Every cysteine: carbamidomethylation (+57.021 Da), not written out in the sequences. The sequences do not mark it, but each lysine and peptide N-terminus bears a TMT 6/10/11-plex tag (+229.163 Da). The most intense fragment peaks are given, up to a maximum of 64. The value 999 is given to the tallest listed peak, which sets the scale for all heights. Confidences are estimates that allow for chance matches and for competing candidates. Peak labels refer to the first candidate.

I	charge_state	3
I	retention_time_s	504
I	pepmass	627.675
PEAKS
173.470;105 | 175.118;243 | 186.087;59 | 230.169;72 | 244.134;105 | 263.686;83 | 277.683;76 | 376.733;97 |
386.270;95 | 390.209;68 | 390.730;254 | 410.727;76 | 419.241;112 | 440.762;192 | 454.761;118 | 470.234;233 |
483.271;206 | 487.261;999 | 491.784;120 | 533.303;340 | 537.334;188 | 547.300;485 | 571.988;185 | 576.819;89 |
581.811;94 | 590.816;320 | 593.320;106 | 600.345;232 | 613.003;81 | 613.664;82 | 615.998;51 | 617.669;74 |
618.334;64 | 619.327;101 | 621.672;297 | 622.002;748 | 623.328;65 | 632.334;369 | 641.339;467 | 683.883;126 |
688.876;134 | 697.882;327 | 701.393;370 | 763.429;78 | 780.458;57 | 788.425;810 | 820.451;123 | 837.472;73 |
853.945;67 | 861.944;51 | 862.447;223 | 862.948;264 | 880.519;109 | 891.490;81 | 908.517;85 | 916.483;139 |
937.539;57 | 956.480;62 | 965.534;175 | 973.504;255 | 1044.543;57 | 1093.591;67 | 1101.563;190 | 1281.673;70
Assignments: y1 at 175.118, y3 at 390.209, y4 at 487.261, y4²⁺ at 244.134, y5 at 600.345, y6 at 701.393, y7 at 788.425, y8 at 916.483, y9 at 973.504, y10 at 1044.543, y11 at 1101.563, b1 at 386.270, b3²⁺ at 277.683, b5 at 780.458, b5²⁺ at 390.730, b6 at 837.472, b6²⁺ at 419.241, b7 at 908.517, b7²⁺ at 454.761, b8 at 965.534, b8²⁺ at 483.271, b9 at 1093.591, b9²⁺ at 547.300, b10²⁺ at 590.816, b11 at 1281.673, b11²⁺ at 641.339, b12²⁺ at 697.882, b15²⁺ at 853.945, y4-NH3 at 470.234, y9-NH3 at 956.480, b3-NH3 at 537.334, b5-NH3 at 763.429, b6-NH3 at 820.451, b6-NH3²⁺ at 410.727, b7-NH3 at 891.490, b10-H2O²⁺ at 581.811, b11-H2O²⁺ at 632.334, b12-H2O²⁺ at 688.876, a7 at 880.519, a8 at 937.539, p-H2O³⁺ at 621.672, p-NH3³⁺ at 622.002, GQ internal at 186.087, cleaved tag at 230.169
Best candidate: RPAPEGAGQSTLPSQR - confident
PTMs: only the fixed ones; Monoisotopic mass: 1880.0067 Da; Explained intensity: 79%; Protein: Uncharacterized protein (CTHT_0058440, G0SCU3); Position in protein: 436-451; Organism: Chaetomium thermophilum

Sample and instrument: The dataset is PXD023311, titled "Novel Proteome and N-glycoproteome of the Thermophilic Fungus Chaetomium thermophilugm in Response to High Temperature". Sampled organism(s): Thermochaetoides thermophila. Sample conditions: strain: CGMCC 3.17990; material: mycelium; medium: CCM medium; time: 3 days growth; temperature: 30, 50 and 55 °C mixed in one TMT set; fraction: 7. Digestion enzyme: trypsin. Mass spectrometer: Q Exactive Plus. Fragmentation method: HCD.